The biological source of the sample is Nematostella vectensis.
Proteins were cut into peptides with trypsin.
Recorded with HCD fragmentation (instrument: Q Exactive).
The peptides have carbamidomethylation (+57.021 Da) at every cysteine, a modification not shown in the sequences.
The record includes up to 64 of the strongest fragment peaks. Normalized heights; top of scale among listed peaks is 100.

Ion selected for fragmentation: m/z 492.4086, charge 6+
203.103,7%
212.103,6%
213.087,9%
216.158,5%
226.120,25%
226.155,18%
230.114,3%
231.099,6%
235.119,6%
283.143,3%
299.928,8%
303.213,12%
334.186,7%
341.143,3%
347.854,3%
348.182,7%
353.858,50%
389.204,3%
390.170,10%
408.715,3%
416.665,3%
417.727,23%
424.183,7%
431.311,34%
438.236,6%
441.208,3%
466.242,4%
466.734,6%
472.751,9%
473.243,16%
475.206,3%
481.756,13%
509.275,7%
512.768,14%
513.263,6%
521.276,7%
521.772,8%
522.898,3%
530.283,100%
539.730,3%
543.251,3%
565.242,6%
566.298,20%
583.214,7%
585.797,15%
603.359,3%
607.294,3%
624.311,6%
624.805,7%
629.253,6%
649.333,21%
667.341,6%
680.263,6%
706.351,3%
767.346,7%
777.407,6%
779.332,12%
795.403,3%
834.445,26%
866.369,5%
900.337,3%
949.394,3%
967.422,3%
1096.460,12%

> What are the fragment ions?
203.103 is internal TE-CO, 212.103 is internal TQ-H2O, 213.087 is internal PD, 216.158 is y_3++, 226.120 is internal QP, 226.155 is internal PK, 230.114 is internal TQ, 231.099 is internal TE, 235.119 is internal PH, 283.143 is internal PQG, 303.213 is y_2, 334.186 is b_3, 353.858 is y_10+++, 390.170 is b_8++, 417.727 is y_8++, 431.311 is y_3, 438.236 is internal PKPD, 441.208 is b_13+++, 472.751 is y_9-H2O++, 473.243 is y_9-NH3++, 475.206 is b_10-H2O++, 481.756 is y_9++, 509.275 is internal PKPDA, 521.276 is y_10-H2O++, 521.772 is y_10-NH3++, 530.283 is y_10++, 539.730 is b_11-H2O++, 565.242 is internal PHGDTG, 566.298 is internal PKPDAG, 585.797 is y_11-NH3++, 603.359 is y_5, 767.346 is b_15++, 779.332 is b_8, 834.445 is y_8, 866.369 is b_9, 949.394 is b_10-H2O, 967.422 is b_10, 1096.460 is b_11

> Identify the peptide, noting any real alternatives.
* VPHGDTGDSTEPKPDAGTQPQGSSGDKRK (99%)

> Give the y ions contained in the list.
y2, y3, y5, y8, y9 and y10.

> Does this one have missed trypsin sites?
Uncut after K27 and R28; total 2.

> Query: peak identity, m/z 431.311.
m/z 431.311: y_3, the last 3 residues (KRK), charge 1+.

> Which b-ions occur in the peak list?
b3, b8, b9, b10, b11, b13 and b15.